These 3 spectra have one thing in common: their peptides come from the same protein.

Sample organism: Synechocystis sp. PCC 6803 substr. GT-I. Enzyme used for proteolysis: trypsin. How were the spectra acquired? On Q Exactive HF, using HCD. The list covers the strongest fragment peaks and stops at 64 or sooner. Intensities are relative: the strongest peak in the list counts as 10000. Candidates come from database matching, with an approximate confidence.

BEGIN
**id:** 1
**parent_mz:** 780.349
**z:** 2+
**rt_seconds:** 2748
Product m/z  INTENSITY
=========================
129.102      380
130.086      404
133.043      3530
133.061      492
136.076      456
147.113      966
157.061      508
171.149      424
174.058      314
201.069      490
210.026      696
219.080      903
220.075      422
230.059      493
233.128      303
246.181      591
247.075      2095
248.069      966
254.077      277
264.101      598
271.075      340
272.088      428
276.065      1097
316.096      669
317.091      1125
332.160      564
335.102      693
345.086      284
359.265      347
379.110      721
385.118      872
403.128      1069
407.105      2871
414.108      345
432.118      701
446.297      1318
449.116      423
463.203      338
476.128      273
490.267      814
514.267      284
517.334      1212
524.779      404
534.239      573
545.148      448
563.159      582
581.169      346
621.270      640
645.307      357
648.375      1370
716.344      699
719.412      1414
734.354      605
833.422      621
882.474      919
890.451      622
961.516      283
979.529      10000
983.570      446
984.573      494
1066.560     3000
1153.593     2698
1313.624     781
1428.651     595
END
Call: MDC(cam)SSPYAMASLVK [99%]
Identified fragments: 979.529 = y9; 133.043 = immonium C(cam); 1066.560 = y10; 407.105 = b3; 1153.593 = y11; 247.075 = b2; 719.412 = y7; 648.375 = y6; 446.297 = y4; 517.334 = y5; 317.091 = internal C(cam)SS-H2O; 276.065 = internal DC(cam); 147.113 = y1; 248.069 = internal C(cam)S; 882.474 = y8; 219.080 = a2; 490.267 = y9^2+; 1313.624 = y12; 379.110 = a3; 335.102 = internal C(cam)SS; 621.270 = internal PYAMAS; 1428.651 = y13; 246.181 = y2; 563.159 = b5-H2O; 534.239 = internal PYAMA; 332.160 = internal PYA; 230.059 = internal C(cam)S-H2O; 136.076 = immonium Y; 220.075 = internal C(cam)S-CO; 130.086 = y1-NH3; 524.779 = y10-H2O^2+; 129.102 = y1-H2O; 359.265 = y3; 581.169 = b5; 463.203 = internal PYAM; 961.516 = y9-H2O; 476.128 = b4-H2O

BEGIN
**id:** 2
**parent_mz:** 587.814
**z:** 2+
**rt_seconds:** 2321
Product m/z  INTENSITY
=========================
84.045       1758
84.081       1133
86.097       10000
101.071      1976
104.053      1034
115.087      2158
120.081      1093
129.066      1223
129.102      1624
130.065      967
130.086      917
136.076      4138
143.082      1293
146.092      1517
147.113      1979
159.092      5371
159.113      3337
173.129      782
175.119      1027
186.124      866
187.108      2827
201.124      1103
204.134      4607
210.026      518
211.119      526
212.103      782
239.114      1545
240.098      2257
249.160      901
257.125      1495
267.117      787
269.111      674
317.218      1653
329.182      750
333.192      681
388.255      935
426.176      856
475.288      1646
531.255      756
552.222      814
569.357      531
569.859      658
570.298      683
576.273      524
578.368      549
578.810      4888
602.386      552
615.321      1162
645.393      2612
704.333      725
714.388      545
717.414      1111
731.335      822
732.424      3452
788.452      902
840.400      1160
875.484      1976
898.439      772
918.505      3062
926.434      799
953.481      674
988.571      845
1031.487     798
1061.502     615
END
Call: QQWSGLSAIGK [99%]
Identified fragments: 86.097 = immonium L/I; 159.092 = immonium W; 578.810 = precursor-H2O^2+; 204.134 = y2; 732.424 = y8; 918.505 = y9; 187.108 = y2-NH3; 645.393 = y7; 240.098 = b2-NH3; 147.113 = y1; 101.071 = a1; 84.045 = immonium Q-NH3; 317.218 = y3; 475.288 = y5; 129.102 = y1-H2O; 239.114 = b2-H2O; 257.125 = b2; 840.400 = b8-H2O; 84.081 = immonium K-NH3; 201.124 = internal LS; 388.255 = y4; 130.086 = y1-NH3; 186.124 = y2-H2O; 426.176 = b3-NH3; 173.129 = internal LS-CO; 329.182 = internal GLSA; 953.481 = b9-H2O

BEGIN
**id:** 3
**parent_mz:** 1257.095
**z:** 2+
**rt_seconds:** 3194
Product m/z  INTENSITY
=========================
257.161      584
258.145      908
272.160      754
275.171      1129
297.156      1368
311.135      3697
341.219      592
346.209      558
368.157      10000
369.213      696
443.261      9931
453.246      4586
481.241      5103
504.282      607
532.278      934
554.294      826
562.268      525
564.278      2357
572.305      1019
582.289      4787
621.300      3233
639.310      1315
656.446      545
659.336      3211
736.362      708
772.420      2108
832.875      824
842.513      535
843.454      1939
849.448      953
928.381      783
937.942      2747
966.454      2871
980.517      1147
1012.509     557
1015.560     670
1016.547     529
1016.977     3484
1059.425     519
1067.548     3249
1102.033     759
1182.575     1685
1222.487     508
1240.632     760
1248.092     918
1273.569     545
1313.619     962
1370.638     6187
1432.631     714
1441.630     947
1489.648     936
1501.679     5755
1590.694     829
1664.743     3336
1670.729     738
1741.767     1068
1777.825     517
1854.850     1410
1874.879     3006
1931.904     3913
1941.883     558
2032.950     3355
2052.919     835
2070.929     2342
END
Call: (pyro)-QAQGITGPLYMGMDSHALSEPAQK [99%]
Identified fragments: 368.157 = b4; 443.261 = y4; 1370.638 = y13; 1501.679 = y14; 481.241 = b5; 582.289 = b6; 453.246 = a5; 1931.904 = y18; 311.135 = b3; 1016.977 = y19^2+; 2032.950 = y19; 1664.743 = y15; 1067.548 = y10; 621.300 = b7-H2O; 659.336 = y6; 1874.879 = y17; 966.454 = y18^2+; 937.942 = y17^2+; 564.278 = b6-H2O; 2070.929 = b20; 772.420 = y7; 843.454 = y8; 1182.575 = y11; 1854.850 = b18; 297.156 = internal PAQ; 639.310 = b7; 980.517 = y9; 275.171 = y2; 1741.767 = b17; 572.305 = y5; 1313.619 = y12; 849.448 = b9; 1248.092 = precursor-H2O^2+; 258.145 = y2-NH3; 2052.919 = b20-H2O; 554.294 = y5-H2O; 832.875 = y15^2+; 1102.033 = y21^2+; 272.160 = internal GIT; 1670.729 = b16; 736.362 = b8; 369.213 = internal ITGP; 257.161 = y2-H2O; 346.209 = y3; 1941.883 = b19; 1012.509 = b10; 562.268 = internal PLYMG; 1777.825 = y16

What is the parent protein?
Phosphoglucomutase (pgm, P74643).

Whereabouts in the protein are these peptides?
QAQGITGPLYMGMDSHALSEPAQK (91-114), MDCSSPYAMASLVK (301-314), QQWSGLSAIGK (360-370).

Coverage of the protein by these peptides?
The covered part amounts to 49 of 567 residues (9%).